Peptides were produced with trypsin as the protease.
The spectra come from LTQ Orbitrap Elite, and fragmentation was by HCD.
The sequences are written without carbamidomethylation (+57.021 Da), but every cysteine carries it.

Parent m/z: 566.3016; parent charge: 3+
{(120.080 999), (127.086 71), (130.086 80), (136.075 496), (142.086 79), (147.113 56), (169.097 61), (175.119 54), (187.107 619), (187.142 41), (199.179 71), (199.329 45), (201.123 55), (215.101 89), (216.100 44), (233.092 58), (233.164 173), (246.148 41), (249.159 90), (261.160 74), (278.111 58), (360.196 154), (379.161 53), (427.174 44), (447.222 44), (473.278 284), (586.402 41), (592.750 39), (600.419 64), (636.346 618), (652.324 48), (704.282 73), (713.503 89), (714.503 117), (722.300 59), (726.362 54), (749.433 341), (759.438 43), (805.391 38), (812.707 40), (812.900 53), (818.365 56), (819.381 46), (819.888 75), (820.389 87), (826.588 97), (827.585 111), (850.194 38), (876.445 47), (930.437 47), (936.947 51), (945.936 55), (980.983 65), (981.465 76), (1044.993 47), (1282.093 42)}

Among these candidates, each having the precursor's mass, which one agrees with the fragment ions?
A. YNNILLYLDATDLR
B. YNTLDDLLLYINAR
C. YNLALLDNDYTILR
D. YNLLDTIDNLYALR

B
Matched b and y ions: 2 for A, 8 for B, 2 for C and 3 for D.

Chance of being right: 99%
Interpreted peaks:
136.075  imm(Y)
175.119  y1
278.111  b2
360.196  y3
379.161  b3
473.278  y4
636.346  y5
704.282  b6-H2O
722.300  b6
749.433  y6
818.365  b7-NH3